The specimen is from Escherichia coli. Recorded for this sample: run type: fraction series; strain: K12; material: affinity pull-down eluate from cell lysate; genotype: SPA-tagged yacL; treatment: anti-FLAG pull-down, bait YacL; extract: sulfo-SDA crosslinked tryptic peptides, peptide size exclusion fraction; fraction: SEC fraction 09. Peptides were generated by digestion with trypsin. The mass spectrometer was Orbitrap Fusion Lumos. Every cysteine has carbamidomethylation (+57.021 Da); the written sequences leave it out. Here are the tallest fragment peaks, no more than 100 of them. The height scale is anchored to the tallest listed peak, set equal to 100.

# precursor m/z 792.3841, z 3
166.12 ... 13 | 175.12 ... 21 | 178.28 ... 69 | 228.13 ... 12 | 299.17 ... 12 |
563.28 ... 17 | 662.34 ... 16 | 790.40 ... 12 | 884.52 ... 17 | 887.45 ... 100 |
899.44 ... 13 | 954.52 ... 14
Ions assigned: 175.12 = y1, 563.28 = y4, 662.34 = y5, 790.40 = y6, 887.45 = y7, 299.17 = b4, 899.44 = b9, 228.13 = int(QV)
Best hit: AGLGYVHNSLSNM[Oxidation]QPQVAMWR
Estimated confidence: 0.90
Mods: oxidation on M13
Formula: C103H159N31O30S2
Precursor mass error: -0.2 ppm
Intensity explained: 64%
Bonds covered: 7 of 20
From protein: Outer membrane protein assembly factor BamA (bamA, P0A942)
Location: 527-547
Protein's organism: Escherichia coli
Measured neutral mass: 2374.130 Da
Residues whose order the peaks leave open: A1-G4, Y5-S9, L10-Q14, A18-W20